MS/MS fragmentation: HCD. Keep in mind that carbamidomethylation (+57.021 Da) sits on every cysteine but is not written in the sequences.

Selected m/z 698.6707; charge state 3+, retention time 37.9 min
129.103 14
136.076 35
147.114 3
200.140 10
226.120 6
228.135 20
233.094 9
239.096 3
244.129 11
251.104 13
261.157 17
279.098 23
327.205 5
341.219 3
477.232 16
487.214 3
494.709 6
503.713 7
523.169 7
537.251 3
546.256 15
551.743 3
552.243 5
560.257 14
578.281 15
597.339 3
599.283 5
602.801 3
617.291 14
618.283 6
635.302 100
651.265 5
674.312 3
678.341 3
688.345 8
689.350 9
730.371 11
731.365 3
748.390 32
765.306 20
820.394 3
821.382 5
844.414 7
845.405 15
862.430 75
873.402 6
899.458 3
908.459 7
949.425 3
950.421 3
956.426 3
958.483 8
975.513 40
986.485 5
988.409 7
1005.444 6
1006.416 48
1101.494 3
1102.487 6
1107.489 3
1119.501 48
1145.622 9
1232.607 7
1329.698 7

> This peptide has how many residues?
The peptide is 19 residues long.

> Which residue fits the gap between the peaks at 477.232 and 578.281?
Gap: 101.049 | Match: threonine (T) | Residue mass: 101.048

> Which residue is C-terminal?
K, lysine.

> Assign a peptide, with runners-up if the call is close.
{"YDEDKNPSGIINLGTSENK": "secure"}

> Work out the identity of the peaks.
| m/z | ion |
|---|---|
| 129.103 | y1-H2O |
| 136.076 | Y immonium |
| 147.114 | y1 |
| 200.140 | internal-IN-CO |
| 228.135 | internal-IN |
| 244.129 | y2-NH3 |
| 251.104 | a2 |
| 261.157 | y2 |
| 279.098 | b2 |
| 341.219 | internal-IIN |
| 477.232 | y4 |
| 487.214 | internal-EDKN |
| 494.709 | b9-H2O^2 |
| 503.713 | b9^2 |
| 523.169 | b4 |
| 551.743 | b10-NH3^2 |
| 560.257 | b10^2 |
| 578.281 | y5 |
| 617.291 | y6-H2O |
| 635.302 | y6 |
| 651.265 | b5 |
| 731.365 | y7-NH3 |
| 748.390 | y7 |
| 765.306 | b6 |
| 844.414 | y8-H2O |
| 845.405 | y8-NH3 |
| 862.430 | y8 |
| 899.458 | y17-H2O^2 |
| 908.459 | y17^2 |
| 958.483 | y9-NH3 |
| 975.513 | y9 |
| 988.409 | b9-H2O |
| 1006.416 | b9 |
| 1101.494 | b10-H2O |
| 1119.501 | b10 |
| 1145.622 | y11 |
| 1329.698 | y13 |

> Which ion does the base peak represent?
Peak at m/z 635.302, assigned y6: the last 6 residues (GTSENK), charge 1+.

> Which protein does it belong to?
1-aminocyclopropane-1-carboxylate synthase-like protein 1 (ACCS, Q96QU6), residues 89 to 107.